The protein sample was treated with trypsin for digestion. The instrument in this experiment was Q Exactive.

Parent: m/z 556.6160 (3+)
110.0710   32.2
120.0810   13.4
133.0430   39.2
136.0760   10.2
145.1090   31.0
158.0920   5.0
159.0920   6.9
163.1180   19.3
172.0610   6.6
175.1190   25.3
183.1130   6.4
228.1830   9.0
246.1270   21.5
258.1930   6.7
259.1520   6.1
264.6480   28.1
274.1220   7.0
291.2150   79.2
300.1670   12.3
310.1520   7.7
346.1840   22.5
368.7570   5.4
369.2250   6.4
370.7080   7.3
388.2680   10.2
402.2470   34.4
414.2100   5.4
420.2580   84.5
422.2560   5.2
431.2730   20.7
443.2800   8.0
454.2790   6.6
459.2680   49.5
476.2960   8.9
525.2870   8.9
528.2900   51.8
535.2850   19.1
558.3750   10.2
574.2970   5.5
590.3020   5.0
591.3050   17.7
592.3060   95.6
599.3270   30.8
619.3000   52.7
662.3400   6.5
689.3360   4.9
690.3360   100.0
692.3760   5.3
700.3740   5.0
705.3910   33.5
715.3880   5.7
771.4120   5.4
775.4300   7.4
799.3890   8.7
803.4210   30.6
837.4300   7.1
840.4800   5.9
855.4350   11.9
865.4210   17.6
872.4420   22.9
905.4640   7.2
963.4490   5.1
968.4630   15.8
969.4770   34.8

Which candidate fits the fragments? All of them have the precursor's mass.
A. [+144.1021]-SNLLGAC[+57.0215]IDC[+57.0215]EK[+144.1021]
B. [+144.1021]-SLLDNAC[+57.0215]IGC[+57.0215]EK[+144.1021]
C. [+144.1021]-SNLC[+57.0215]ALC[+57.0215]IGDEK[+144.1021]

Option C. Matched b and y ions per candidate: 4 for A, 2 for B and 12 for C.

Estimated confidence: very strong
Labelled peaks: 690.3360 b5, 592.3060 y4, 420.2580 y2, 291.2150 y1, 619.3000 b4, 459.2680 b3, 133.0430 imm(C(cam)), 402.2470 y2-H2O, 705.3910 y5, 145.1090 tag ion, 803.4210 b6, 346.1840 b2, 246.1270 internal LC[+57.0215]-CO, 431.2730 a3, 535.2850 y3, 591.3050 a4, 865.4210 y6, 775.4300 a6, 274.1220 internal LC[+57.0215], 662.3400 a5, 574.2970 y4-H2O, 963.4490 b7